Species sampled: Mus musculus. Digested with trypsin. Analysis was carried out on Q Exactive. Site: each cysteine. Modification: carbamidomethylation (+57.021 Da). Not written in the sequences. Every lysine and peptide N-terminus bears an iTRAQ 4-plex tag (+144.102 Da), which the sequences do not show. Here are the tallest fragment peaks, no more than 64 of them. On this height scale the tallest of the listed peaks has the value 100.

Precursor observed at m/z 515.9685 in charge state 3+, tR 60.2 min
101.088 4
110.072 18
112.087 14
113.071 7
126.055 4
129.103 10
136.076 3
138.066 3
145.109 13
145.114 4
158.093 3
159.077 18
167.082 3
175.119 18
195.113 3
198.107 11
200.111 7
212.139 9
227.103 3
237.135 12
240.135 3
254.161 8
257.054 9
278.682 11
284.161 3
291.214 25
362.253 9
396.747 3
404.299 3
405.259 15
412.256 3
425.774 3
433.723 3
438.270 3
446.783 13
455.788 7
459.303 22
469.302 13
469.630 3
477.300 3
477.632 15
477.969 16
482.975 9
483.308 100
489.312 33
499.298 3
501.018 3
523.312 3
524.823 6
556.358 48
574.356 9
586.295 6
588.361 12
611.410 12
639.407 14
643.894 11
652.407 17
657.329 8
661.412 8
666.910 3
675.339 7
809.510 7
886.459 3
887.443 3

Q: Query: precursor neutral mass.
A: M = (m/z − 1.00728) × 3 = 1544.884 Da.

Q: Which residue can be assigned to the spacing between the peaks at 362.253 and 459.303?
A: The step is 97.050; proline (P) has residue mass 97.053 and matches it.

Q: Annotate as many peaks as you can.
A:
imm(R-NH3): 112.087
whole tag: 145.109
internal PP: 195.113
internal PR: 254.161
y4++: 278.682
y1+: 291.214
y2+: 362.253
y6-NH3++: 396.747
y6++: 405.259
b7-H3PO4++: 446.783
y3+: 459.303
b3-H3PO4+: 469.302
precursor-H3PO4+++: 483.308
y9-H3PO4++: 524.823
y4+: 556.358
y10-H3PO4++: 574.356
b5-H3PO4+: 639.407
y6+: 809.510

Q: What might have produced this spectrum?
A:
1. RVS[Phospho]AVPRPPAK [near certain]

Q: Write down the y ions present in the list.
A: y1, y2, y3, y4 and y6.

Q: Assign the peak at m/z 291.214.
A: Assignment for m/z 291.214: y1+, i.e. the last residue (K), charge 1+.

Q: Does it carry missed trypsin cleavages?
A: 1 missed, following R1.

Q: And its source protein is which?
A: Translocating chain-associated membrane protein 2 (Tram2, Q924Z5), residues 330 to 340.